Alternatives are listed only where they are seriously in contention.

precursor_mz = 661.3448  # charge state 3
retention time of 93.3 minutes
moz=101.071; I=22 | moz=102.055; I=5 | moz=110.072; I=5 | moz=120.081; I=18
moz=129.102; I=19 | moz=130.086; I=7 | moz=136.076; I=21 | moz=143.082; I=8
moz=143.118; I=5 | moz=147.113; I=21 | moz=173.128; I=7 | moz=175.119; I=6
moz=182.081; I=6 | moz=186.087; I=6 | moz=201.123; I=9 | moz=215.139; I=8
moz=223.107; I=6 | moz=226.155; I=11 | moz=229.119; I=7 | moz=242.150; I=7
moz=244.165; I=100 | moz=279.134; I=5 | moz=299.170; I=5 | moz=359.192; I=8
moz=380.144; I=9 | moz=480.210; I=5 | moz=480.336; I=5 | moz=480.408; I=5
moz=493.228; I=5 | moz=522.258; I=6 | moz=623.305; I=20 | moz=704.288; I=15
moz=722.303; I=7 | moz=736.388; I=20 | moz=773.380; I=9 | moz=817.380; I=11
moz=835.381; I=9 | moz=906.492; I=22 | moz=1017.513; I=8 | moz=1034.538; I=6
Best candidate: TSEM[+15.9949]GLSLLQGLLTYDPK
Conf.: 99%
Also possible: n/a
Chemical formula: C87H144N20O30S | Precursor mass error: +2.4 ppm | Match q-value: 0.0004 | Species: Drosophila melanogaster | Stretches of unproven order: T1-S7, L9-Q10, G11-L12
Fragment annotation: 244.165 [y(2)]; 101.071 [imm(Q)]; 906.492 [y(8)]; 136.076 [imm(Y)]; 147.113 [y(1)]; 736.388 [y(6)]; 623.305 [y(5)]; 129.102 [y(1)-H2O]; 704.288 [b(7)-H2O]; 817.380 [b(8)-H2O]; 226.155 [y(2)-H2O]; 835.381 [b(8)]; 380.144 [TYD internal]; 201.123 [LS internal]; 1017.513 [y(9)-NH3]; 215.139 [LT internal]; 359.192 [y(3)]; 242.150 [LQ internal]; 722.303 [b(7)]; 130.086 [y(1)-NH3]; 173.128 [LS-CO internal]; 186.087 [QG internal]; 522.258 [y(4)]; 299.170 [LQG internal]; 102.055 [imm(E)]; 493.228 [LTYD internal]

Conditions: The biological source of the sample is Drosophila melanogaster. Protease for the digest: trypsin. The mass spectrometer used was Q Exactive, with HCD as the fragmentation method.